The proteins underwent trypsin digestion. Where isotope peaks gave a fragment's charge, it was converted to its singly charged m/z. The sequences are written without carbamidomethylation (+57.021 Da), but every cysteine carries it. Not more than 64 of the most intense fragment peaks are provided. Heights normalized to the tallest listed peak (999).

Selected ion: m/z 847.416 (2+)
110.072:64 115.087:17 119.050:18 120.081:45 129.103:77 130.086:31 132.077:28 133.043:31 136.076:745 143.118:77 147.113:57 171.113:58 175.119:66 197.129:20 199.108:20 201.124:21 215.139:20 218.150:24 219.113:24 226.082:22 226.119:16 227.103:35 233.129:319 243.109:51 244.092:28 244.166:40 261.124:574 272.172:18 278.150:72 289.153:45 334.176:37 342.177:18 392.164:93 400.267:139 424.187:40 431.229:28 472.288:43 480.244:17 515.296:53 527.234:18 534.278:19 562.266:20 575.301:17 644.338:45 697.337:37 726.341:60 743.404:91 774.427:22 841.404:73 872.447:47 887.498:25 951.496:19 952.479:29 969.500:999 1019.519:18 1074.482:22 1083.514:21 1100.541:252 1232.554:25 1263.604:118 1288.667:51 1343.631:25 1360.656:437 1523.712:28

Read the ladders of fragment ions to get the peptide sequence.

With a charge of 2+, the precursor at m/z 847.416 amounts to 1692.817 Da as a neutral molecule.

y series | from C-terminus | start H2O + H+ (19.018):
y1 147.113: +128.095 = K
y2 244.166: +97.053 = P
y3 400.267: +156.101 = R
y4 515.296: +115.029 = D
y5 644.338: +129.042 = E
y6 743.404: +99.066 = V
y7 872.447: +129.043 = E
y8 969.500: +97.053 = P
y9 1100.541: +131.041 = M
y10 1263.604: +163.063 = Y
y11 1360.656: +97.052 = P
y12 1523.712: +163.056 = Y
Gap from the last y ion to MH+: 170.11 = perhaps A + V, or G + L/I (order unknown)

The b series is read from the N-terminus and starts from a proton (1.007):
b2 171.113: +170.106 = perhaps A + V, or G + L/I (order unknown)
b3 334.176: +163.063 = Y
b4 431.229: +97.053 = P

Together the steps give <170.106>YPYMPEVEDRPK, with each open stretch written as its mass.

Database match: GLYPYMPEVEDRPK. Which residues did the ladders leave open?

GL accounts for the 170.106 gap (calc. 170.106).
Its calculated mass is 1692.818 Da, and the precursor gives 1692.817.

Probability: 0.99
What each peak is: {"969.50": "y8", "136.08": "imm(Y)", "261.12": "int YP", "1360.66": "y11", "233.13": "int YP-CO", "1100.54": "y9", "400.27": "y3", "1263.60": "y10", "392.16": "int PYM", "743.40": "y6", "143.12": "a2", "129.10": "y1-H2O", "726.34": "int PEVEDR", "171.11": "b2", "147.11": "y1", "515.30": "y4", "872.45": "y7", "644.34": "y5", "244.17": "y2", "424.19": "int YPY", "334.18": "b3", "227.10": "int PE", "130.09": "y1-NH3", "952.48": "y8-NH3", "1523.71": "y12", "431.23": "b4", "1343.63": "y11-NH3", "1083.51": "y9-NH3", "199.11": "int PE-CO", "951.50": "y8-H2O"}